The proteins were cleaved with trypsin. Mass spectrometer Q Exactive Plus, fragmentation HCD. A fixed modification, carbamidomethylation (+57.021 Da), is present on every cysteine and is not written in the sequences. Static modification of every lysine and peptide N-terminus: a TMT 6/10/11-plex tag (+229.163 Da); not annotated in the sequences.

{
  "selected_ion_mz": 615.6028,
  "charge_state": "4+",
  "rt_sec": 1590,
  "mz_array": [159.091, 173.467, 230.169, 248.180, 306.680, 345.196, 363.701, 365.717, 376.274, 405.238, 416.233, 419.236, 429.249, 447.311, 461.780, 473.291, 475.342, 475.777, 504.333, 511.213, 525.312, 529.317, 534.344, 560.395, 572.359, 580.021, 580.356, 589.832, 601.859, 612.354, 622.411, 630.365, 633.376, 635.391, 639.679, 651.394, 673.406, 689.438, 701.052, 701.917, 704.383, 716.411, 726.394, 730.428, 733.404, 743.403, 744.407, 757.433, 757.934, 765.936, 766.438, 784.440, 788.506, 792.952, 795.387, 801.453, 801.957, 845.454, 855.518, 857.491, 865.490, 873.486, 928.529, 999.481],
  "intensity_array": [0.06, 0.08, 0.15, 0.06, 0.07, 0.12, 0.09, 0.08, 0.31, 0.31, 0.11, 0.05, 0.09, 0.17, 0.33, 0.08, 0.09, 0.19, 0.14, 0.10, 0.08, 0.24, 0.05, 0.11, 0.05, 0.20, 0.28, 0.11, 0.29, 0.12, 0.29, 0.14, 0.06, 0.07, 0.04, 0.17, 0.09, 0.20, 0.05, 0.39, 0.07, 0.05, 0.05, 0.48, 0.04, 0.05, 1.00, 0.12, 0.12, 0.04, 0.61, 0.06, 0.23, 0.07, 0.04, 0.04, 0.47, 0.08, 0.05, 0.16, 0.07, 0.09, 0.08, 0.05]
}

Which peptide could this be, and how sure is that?
N(deam)ALTNLAETVKDPEQK
Match confidence: confident
Next best: nothing close

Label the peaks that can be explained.
mz,ion
230.17,intact tag
345.20,b1
365.72,y4^2
376.27,y1
416.23,b2
473.29,internal KD
504.33,y2
529.32,b3
572.36,internal VKD
601.86,y6^2
612.35,b4-H2O
630.37,b4
633.38,y3
651.39,y7^2
673.41,internal TVKD
701.92,y8^2
716.41,a5
726.39,b5-H2O
730.43,y4
744.41,b5
757.43,y9-H2O^2
757.93,y9-H2O^2 isotope
766.44,y9^2
792.95,y10-H2O^2
801.96,y10^2
845.45,y5
857.49,b6
865.49,b12^2
928.53,b7

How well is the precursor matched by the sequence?
theoretical_mz=615.6045; error=-2.7 ppm.

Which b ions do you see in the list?
b1, b2, b3, b4, b5, b6, b7 and b12.

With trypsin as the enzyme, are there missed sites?
Cleavage did not occur after K11; the total is 1.